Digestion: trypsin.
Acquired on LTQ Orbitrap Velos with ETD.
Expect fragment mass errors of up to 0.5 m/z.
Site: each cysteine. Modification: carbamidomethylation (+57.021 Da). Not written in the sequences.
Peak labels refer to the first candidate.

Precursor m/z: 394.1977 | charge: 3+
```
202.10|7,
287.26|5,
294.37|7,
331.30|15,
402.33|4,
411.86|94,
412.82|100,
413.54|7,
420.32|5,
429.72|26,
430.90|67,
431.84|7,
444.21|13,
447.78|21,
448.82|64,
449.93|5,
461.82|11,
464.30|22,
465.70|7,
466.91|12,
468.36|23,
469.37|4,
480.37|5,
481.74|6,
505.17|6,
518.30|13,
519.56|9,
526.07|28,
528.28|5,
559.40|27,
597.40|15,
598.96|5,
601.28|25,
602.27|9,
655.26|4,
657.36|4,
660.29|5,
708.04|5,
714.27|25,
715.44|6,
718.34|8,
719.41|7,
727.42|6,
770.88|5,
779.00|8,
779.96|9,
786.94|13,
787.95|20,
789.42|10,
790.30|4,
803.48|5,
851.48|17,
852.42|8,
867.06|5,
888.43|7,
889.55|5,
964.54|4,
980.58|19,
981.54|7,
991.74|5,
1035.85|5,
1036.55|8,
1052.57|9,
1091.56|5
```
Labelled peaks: 331.30: z3 +EAK, 468.36: z4 +H, 718.34: z6 +HL, 789.42: z7 +A, 518.30: z9(2+) +M(+15.99)V, 464.30: c4, 601.28: c5 +H, 714.27: c6 +L, 851.48: c7 +H, 980.58: c8 +E
Suggested sequence: EM(+15.99)VAHLHEAK (0.99)
Mods: oxidation on M2 | Elemental formula: C50H81N15O16S | Theoretical neutral mass: 1179.5706 Da | Error: +0.5 ppm | Bond coverage: 7 of 9 | Order not fixed by the main ion series: M2-V3, A9-K10